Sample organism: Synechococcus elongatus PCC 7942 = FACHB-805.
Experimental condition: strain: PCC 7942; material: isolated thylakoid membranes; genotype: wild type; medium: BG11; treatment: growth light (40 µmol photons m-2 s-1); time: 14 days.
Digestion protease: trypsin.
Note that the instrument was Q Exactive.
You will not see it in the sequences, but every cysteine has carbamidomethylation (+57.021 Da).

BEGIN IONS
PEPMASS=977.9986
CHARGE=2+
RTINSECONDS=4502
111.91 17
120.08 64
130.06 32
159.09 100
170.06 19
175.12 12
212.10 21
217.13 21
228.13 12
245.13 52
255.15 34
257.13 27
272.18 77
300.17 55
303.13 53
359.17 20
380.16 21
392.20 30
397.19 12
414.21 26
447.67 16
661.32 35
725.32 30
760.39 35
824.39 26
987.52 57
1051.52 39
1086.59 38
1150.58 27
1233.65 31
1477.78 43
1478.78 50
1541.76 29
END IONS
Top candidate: WLNPFFVNLVSSM(ox)QTR, probability 0.90
Formula: C90H135N23O24S
Precursor mass error: +2.8 ppm
Intensity explained: 81%
Bond coverage: 7 of 15
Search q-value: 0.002
Precursor neutral mass: 1953.983 Da
Peak labels:
175.12: y1
725.32: y6
824.39: y7
1051.52: y9
1150.58: y10
1541.76: y13
300.17: b2
414.21: b3
661.32: y6-CH4SO
760.39: y7-CH4SO
987.52: y9-CH4SO
1086.59: y10-CH4SO
1233.65: y11-CH4SO
1477.78: y13-CH4SO
397.19: b3-NH3
272.18: a2
212.10: internal NP
217.13: internal PF-CO
228.13: internal LN
245.13: internal PF
359.17: internal NPF
392.20: internal PFF
120.08: imm(F)
159.09: imm(W)
1478.78: y13-CH4SO+i